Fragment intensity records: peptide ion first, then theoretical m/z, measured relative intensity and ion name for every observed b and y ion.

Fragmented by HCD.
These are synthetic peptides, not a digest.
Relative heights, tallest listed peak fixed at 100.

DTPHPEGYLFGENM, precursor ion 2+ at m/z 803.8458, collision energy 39
150.058;46% (y1),
217.082;7% (b2),
264.101;89% (y2),
314.135;5% (b3),
393.144;2% (y3),
450.165;5% (y4),
451.194;100% (b4),
505.733;2% (b9²⁺),
548.246;6% (b5),
677.289;15% (b6),
710.318;1% (y6),
734.310;26% (b7),
746.332;2% (y13²⁺),
897.374;83% (b8),
1010.458;68% (b9),
1157.526;12% (b10),
1214.548;12% (b11),
1343.590;4% (b12)

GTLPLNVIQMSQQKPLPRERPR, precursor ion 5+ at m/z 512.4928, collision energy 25
159.076;9% (b2),
175.119;3% (y1),
272.160;3% (b3),
369.213;2% (b4),
468.944;3% (y11³⁺),
497.955;13% (y12³⁺),
510.807;7% (y8²⁺),
541.635;36% (y13³⁺),
574.854;2% (y9²⁺),
584.321;100% (y14³⁺),
596.340;15% (b6),
622.016;52% (y15³⁺),
655.039;11% (y16³⁺),
693.053;29% (y17³⁺),
695.409;11% (b7),
730.748;10% (y18³⁺),
746.429;9% (y12²⁺),
811.949;6% (y13²⁺)

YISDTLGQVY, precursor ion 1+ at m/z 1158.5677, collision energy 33
182.081;25% (y1),
277.155;100% (b2),
281.150;22% (y2),
364.187;31% (b3),
479.214;38% (b4),
580.261;100% (b5),
693.345;33% (b6),
750.367;14% (b7),
878.425;17% (b8),
977.494;8% (b9)

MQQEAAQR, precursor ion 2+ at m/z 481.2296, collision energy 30
175.119;8% (y1),
260.106;35% (b2),
303.178;5% (y2),
374.215;14% (y3),
445.252;23% (y4),
574.294;35% (y5),
702.353;100% (y6),
830.411;18% (y7)

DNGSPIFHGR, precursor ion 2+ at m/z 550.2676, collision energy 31
175.119;3% (y1),
230.077;22% (b2),
232.140;11% (y2),
287.099;18% (b3),
315.180;1% (y5²⁺),
363.706;38% (y6²⁺),
369.199;15% (y3),
374.131;5% (b4),
407.222;5% (y7²⁺),
435.733;3% (y8²⁺),
471.183;1% (b5),
492.754;3% (y9²⁺),
516.268;28% (y4),
584.267;1% (b6),
629.352;9% (y5),
726.405;100% (y6),
813.437;10% (y7),
868.395;1% (b8),
870.458;18% (y8)

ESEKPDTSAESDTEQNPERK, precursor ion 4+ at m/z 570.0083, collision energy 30
217.082;13% (b2),
265.158;9% (y4²⁺),
303.214;6% (y2),
322.180;8% (y5²⁺),
343.653;7% (b6²⁺),
386.209;9% (y6²⁺),
394.177;4% (b7²⁺),
437.693;5% (b8²⁺),
473.212;5% (b9²⁺),
501.254;16% (y8²⁺),
529.309;32% (y4),
537.733;7% (b10²⁺),
558.768;8% (y9²⁺),
569.587;61% (y15³⁺),
571.272;5% (b5),
602.284;43% (y10²⁺),
638.762;20% (b12²⁺),
643.352;15% (y5),
666.805;45% (y11²⁺),
689.286;11% (b13²⁺),
702.323;42% (y12²⁺),
745.840;100% (y13²⁺),
753.808;12% (b14²⁺),
771.411;13% (y6),
796.363;13% (y14²⁺),
817.837;6% (b15²⁺),
853.877;6% (y15²⁺),
874.858;6% (b16²⁺)

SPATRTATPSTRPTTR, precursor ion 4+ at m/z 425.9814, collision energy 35
175.119;3% (y1),
185.092;4% (b2),
256.129;1% (b3),
305.838;3% (y8³⁺),
366.212;2% (y6²⁺),
409.728;4% (y7²⁺),
458.254;19% (y8²⁺),
474.267;6% (y4),
482.599;20% (y13³⁺),
506.278;100% (y14³⁺),
508.778;2% (y9²⁺),
538.629;37% (y15³⁺),
544.296;2% (y10²⁺),
594.820;5% (y11²⁺),
685.363;1% (b7)

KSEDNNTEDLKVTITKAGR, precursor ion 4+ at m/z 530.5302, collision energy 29
175.119;13% (y1),
216.134;19% (b2),
216.140;19% (y4²⁺),
232.140;11% (y2),
266.664;23% (y5²⁺),
303.178;69% (y3),
323.206;6% (y6²⁺),
344.648;5% (b6²⁺),
345.177;4% (b3),
362.905;67% (y10³⁺),
373.730;18% (y7²⁺),
395.172;10% (b7²⁺),
401.247;14% (y11³⁺),
423.264;49% (y8²⁺),
431.272;47% (y4),
444.261;10% (y12³⁺),
460.204;15% (b4),
477.944;25% (y13³⁺),
487.311;54% (y9²⁺),
515.958;7% (y14³⁺),
532.320;68% (y5),
543.853;37% (y10²⁺),
553.972;14% (y15³⁺),
574.247;18% (b5),
592.315;9% (y16³⁺),
601.367;97% (y11²⁺),
629.993;15% (b17³⁺),
635.329;10% (y17³⁺),
645.404;12% (y6),
664.340;43% (y18³⁺),
665.888;100% (y12²⁺),
687.331;10% (b12²⁺),
688.290;30% (b6),
716.412;31% (y13²⁺),
737.855;19% (b13²⁺),
746.452;37% (y7),
773.433;11% (y14²⁺),
789.337;12% (b7),
794.397;7% (b14²⁺),
830.455;6% (y15²⁺),
845.520;20% (y8),
887.968;24% (y16²⁺),
918.380;6% (b8),
973.615;4% (y9),
1033.407;19% (b9),
1146.491;7% (b10)

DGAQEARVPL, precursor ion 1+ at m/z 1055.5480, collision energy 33
229.155;6% (y2),
244.093;2% (b3),
328.223;1% (y3),
372.151;5% (b4),
484.324;3% (y4),
501.194;6% (b5),
555.361;29% (y5),
572.231;4% (b6),
728.332;28% (b7),
827.401;14% (b8),
883.500;2% (y8),
924.453;1% (b9),
940.521;100% (y9)

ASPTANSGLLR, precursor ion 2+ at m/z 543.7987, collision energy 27
159.076;3% (b2),
175.119;1% (y1),
256.129;1% (b3),
288.203;1% (y2),
330.195;1% (y6²⁺),
357.177;1% (b4),
401.287;1% (y3),
416.238;1% (y8²⁺),
428.214;1% (b5),
458.309;2% (y4),
464.764;100% (y9²⁺),
508.280;4% (y10²⁺),
542.257;1% (b6),
545.341;3% (y5),
659.383;7% (y6),
730.421;11% (y7),
831.468;7% (y8),
912.479;1% (b10),
928.521;7% (y9),
1015.553;1% (y10)

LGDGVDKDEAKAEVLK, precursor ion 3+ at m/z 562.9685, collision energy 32
147.113;16% (y1),
171.113;16% (b2),
260.197;10% (y2),
286.140;3% (b3),
343.161;1% (b4),
344.224;2% (y6²⁺),
359.265;4% (y3),
379.742;9% (y7²⁺),
444.263;3% (y8²⁺),
488.308;3% (y4),
500.733;1% (b10²⁺),
501.777;2% (y9²⁺),
559.345;11% (y5),
565.824;9% (y10²⁺),
600.299;2% (b12²⁺),
623.338;15% (y11²⁺),
664.820;3% (b13²⁺),
672.872;7% (y12²⁺),
687.440;4% (y6),
701.383;29% (y13²⁺),
714.354;9% (b14²⁺),
758.477;4% (y7),
758.896;45% (y14²⁺),
770.896;1% (b15²⁺),
787.407;100% (y15²⁺),
800.378;2% (b8),
929.421;3% (b9),
1000.458;2% (b10),
1002.547;7% (y9),
1130.642;2% (y10),
1245.668;2% (y11),
1427.701;1% (b14)

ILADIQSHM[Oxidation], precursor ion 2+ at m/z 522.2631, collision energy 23
166.053;4% (y1),
227.175;50% (b2),
298.213;8% (b3),
303.112;2% (y2),
316.147;1% (y5²⁺),
373.661;1% (y6²⁺),
390.144;7% (y3),
409.179;4% (y7²⁺),
413.239;8% (b4),
439.740;1% (b8²⁺),
465.721;10% (y8²⁺),
518.203;11% (y4),
526.324;4% (b5),
631.287;8% (y5),
654.382;2% (b6),
741.414;1% (b7),
746.314;18% (y6),
817.351;100% (y7),
878.473;1% (b8),
930.435;12% (y8)

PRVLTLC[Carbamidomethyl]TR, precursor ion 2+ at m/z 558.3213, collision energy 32
175.119;100% (y1),
254.161;49% (b2),
276.167;8% (y2),
353.230;10% (b3),
466.314;9% (b4),
471.266;9% (b8²⁺),
509.795;33% (y8²⁺),
567.361;11% (b5),
650.329;34% (y5),
680.445;23% (b6),
763.413;42% (y6),
840.476;20% (b7),
862.482;89% (y7),
941.524;16% (b8)